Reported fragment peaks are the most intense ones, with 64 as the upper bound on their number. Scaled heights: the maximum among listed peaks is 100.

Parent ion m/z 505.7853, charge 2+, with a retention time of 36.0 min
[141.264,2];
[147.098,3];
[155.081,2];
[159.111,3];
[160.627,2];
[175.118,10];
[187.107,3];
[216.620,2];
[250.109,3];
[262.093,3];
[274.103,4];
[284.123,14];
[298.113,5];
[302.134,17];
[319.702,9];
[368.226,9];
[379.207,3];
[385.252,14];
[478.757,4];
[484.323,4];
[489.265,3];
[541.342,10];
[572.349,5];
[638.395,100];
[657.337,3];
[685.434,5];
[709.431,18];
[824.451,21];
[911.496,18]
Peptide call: VSDAPGVPLR, 99%
Modified residues: none; Formula: C44H75N13O14; Precursor mass error: +0.4 ppm; Neutral mass: 1009.556 Da; Specificity: one end was not made by the enzyme
Peak annotations: 155.081 = int PG, 159.111 = a(2), 175.118 = y(1), 187.107 = b(2), 274.103 = int SDA, 284.123 = b(3)-H2O, 302.134 = b(3), 319.702 = y(6)^2+, 368.226 = y(3)-NH3, 385.252 = y(3), 484.323 = y(4), 541.342 = y(5), 638.395 = y(6), 709.431 = y(7), 824.451 = y(8), 911.496 = y(9)

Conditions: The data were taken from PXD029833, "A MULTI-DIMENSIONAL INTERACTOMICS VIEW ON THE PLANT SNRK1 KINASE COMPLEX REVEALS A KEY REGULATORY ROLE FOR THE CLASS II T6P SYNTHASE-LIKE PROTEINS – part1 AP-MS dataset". This one is from Arabidopsis thaliana. Peptides were produced with trypsin as the protease.